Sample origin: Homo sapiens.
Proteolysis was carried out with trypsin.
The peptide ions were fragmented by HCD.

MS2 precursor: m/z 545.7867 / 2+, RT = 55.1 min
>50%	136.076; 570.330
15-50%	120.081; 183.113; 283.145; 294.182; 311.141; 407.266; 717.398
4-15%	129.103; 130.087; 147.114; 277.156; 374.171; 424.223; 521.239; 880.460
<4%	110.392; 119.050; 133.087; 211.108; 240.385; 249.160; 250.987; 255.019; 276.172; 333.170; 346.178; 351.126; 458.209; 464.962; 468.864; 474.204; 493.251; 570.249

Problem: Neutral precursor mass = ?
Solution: 1089.559 Da = 2 × (m/z − 1.00728).

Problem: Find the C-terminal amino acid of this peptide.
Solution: Residue: lysine (K).

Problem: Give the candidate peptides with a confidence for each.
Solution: [Gln->pyro-Glu]-QVYFYLFK (almost certain)

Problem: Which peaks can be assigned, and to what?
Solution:
120.081: imm. F
129.103: y1-H2O
130.087: y1-NH3
136.076: imm. Y
147.114: y1
183.113: a2
211.108: b2
276.172: y2-H2O
277.156: y2-NH3
283.145: int. YF-CO
294.182: y2
311.141: int. YF
346.178: a3
374.171: b3
407.266: y3
424.223: int. FYL
474.204: int. YFY
521.239: b4
570.330: y4
717.398: y5
880.460: y6

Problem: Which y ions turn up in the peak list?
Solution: y1, y2, y3, y4, y5 and y6.

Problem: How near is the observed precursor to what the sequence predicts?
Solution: Error in ppm: +4.9 (calculated m/z 545.7840).